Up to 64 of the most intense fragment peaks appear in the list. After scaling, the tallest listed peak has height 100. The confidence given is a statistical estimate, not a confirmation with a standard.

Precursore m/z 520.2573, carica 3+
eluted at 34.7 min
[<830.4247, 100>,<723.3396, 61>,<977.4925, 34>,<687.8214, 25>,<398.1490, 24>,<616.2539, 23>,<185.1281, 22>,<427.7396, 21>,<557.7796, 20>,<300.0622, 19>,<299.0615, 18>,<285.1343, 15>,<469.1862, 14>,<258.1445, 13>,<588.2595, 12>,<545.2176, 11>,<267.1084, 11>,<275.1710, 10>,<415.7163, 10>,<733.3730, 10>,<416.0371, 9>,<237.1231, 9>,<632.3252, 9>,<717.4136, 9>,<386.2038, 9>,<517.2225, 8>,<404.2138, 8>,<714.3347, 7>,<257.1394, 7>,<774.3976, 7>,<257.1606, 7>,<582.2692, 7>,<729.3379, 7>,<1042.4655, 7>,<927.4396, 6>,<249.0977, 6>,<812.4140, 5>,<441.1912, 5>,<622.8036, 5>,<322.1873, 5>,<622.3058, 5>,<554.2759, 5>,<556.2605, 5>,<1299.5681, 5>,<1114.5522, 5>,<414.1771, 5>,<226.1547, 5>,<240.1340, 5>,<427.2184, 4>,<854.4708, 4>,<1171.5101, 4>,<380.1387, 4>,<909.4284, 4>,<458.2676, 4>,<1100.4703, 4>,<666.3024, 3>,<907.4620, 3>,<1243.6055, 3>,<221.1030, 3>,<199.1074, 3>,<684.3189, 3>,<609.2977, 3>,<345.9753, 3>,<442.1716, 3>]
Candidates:
#1 IAMEHFPTIDEQK | 99%
Modifications: none
Elemental formula: C69H107N17O22S
Theoretical neutral mass: 1557.7497 Da
Mass error: +0.2 ppm
Matched intensity: 72%
Order not fixed by the main ion series: I9-D10, Q12-K13
Peak annotations:
[<830.4247, 100> = y7,<723.3396, 61> = y12^2+,<977.4925, 34> = y8,<687.8214, 25> = y11^2+,<398.1490, 24> = int MEH,<616.2539, 23> = none,<185.1281, 22> = b2,<427.7396, 21> = none,<557.7796, 20> = y9^2+,<300.0622, 19> = none,<299.0615, 18> = none,<285.1343, 15> = int HF,<469.1862, 14> = int AMEH,<258.1445, 13> = y2-NH3,<588.2595, 12> = none,<545.2176, 11> = int MEHF,<267.1084, 11> = int EH,<275.1710, 10> = y2,<415.7163, 10> = y7^2+,<733.3730, 10> = y6,<416.0371, 9> = none,<237.1231, 9> = none,<632.3252, 9> = y5,<717.4136, 9> = none,<386.2038, 9> = y3-H2O,<517.2225, 8> = none,<404.2138, 8> = y3,<714.3347, 7> = y12-H2O^2+,<257.1394, 7> = int HF-CO,<774.3976, 7> = none,<257.1606, 7> = y2-H2O,<582.2692, 7> = b5,<729.3379, 7> = b6,<1042.4655, 7> = none,<927.4396, 6> = b8,<249.0977, 6> = int EH-H2O,<812.4140, 5> = y7-H2O,<441.1912, 5> = none,<622.8036, 5> = y10^2+ 13C,<322.1873, 5> = none,<622.3058, 5> = y10^2+,<554.2759, 5> = a5,<556.2605, 5> = int PTIDE,<1299.5681, 5> = none,<1114.5522, 5> = y9,<414.1771, 5> = int EHF,<226.1547, 5> = none,<240.1340, 5> = none,<427.2184, 4> = int PTID,<854.4708, 4> = none,<1171.5101, 4> = none,<380.1387, 4> = int MEH-H2O,<909.4284, 4> = b8-H2O,<458.2676, 4> = none,<1100.4703, 4> = none,<666.3024, 3> = none,<907.4620, 3> = none,<1243.6055, 3> = y10,<221.1030, 3> = none,<199.1074, 3> = int PT,<684.3189, 3> = int PTIDEQ,<609.2977, 3> = none,<345.9753, 3> = none,<442.1716, 3> = none]

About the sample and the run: In terms of species, the sample is from Thermochaetoides thermophila. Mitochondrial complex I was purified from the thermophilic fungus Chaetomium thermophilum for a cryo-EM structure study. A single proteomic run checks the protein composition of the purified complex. Sample details: material: purified mitochondrial complex I. Peptides were generated by digestion with trypsin. Fragment spectra were generated by HCD and measured on Orbitrap Fusion Lumos.